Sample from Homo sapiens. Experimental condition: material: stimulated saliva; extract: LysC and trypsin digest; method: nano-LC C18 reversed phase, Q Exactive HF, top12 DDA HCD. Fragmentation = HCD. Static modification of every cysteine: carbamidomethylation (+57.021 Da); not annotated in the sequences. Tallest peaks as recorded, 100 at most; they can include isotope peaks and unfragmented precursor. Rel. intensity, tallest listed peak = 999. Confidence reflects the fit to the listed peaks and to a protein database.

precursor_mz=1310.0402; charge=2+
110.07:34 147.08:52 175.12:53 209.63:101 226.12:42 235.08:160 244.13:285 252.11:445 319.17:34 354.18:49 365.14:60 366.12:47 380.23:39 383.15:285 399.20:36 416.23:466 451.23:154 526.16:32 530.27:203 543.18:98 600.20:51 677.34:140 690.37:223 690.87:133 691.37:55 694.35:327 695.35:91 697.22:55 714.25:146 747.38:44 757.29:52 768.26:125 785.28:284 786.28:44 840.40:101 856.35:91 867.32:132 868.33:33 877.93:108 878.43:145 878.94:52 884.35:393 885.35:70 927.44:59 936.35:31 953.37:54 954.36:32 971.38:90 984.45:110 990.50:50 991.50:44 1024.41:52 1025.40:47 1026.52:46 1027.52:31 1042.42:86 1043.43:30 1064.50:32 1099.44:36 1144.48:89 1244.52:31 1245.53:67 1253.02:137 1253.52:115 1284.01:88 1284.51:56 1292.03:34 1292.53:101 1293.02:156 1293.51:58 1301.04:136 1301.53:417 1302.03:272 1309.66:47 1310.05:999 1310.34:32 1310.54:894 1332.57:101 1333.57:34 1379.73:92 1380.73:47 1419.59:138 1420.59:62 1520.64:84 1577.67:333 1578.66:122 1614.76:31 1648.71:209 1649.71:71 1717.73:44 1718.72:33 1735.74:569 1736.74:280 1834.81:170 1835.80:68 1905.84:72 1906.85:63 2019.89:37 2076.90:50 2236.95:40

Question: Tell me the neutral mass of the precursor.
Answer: The expression (m/z − 1.00728) × 2 evaluates to 2618.066 Da.

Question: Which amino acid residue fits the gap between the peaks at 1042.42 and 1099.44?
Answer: Observed 57.02, residue mass 57.02, matched to glycine (G).

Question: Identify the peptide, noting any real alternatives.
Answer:
1) NHMCGNAVSAGTSSTCGSYFNPGSR 99%

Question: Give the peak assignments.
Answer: Imm-H = 110.07, y1+ = 175.12, b2-NH3+ = 235.08, b2+ = 252.11, y3+ = 319.17, b3-H2O+ = 365.14, b3-NH3+ = 366.12, b3+ = 383.15, y4-NH3+ = 399.20, y4+ = 416.23, b4-NH3+ = 526.16, y5+ = 530.27, b4+ = 543.18, b5+ = 600.20, y6+ = 677.34, b6-NH3+ = 697.22, b6+ = 714.25, a7+ = 757.29, b7-NH3+ = 768.26, b7+ = 785.28, b7+ isotope = 786.28, y7+ = 840.40, a8+ = 856.35, b8-NH3+ = 867.32, b8-NH3+ isotope = 868.33, b8+ = 884.35, b8+ isotope = 885.35, y8+ = 927.44, b9-H2O+ = 953.37, b9+ = 971.38, y9+ = 984.45, b10-H2O+ = 1024.41, b10+ = 1042.42, b10+ isotope = 1043.43, b11+ = 1099.44, y10+ = 1144.48, y24-NH3++ = 1244.52, y11+ = 1245.53, y24++ = 1253.02, y24++ isotope = 1253.52, p-H2O++ = 1301.04, p-NH3++ = 1301.53, p-NH3++ isotope = 1302.03, p++ = 1310.05, p++ isotope = 1310.54, y12+ = 1332.57, y12+ isotope = 1333.57, y13+ = 1419.59, y13+ isotope = 1420.59, y14+ = 1520.64, y15+ = 1577.67, y15+ isotope = 1578.66, y16+ = 1648.71, y16+ isotope = 1649.71, y17-H2O+ = 1717.73, y17-H2O+ isotope = 1718.72, y17+ = 1735.74, y17+ isotope = 1736.74, y18+ = 1834.81, y18+ isotope = 1835.80, y19+ = 1905.84, y19+ isotope = 1906.85, y20+ = 2019.89, y21+ = 2076.90, y22+ = 2236.95

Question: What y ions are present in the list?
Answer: y1, y3, y4, y5, y6, y7, y8, y9, y10, y11, y12, y13, y14, y15, y16, y17, y18, y19, y20, y21, y22 and y24.

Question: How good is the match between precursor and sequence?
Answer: Error in ppm: -1.5 (calculated m/z 1310.0421).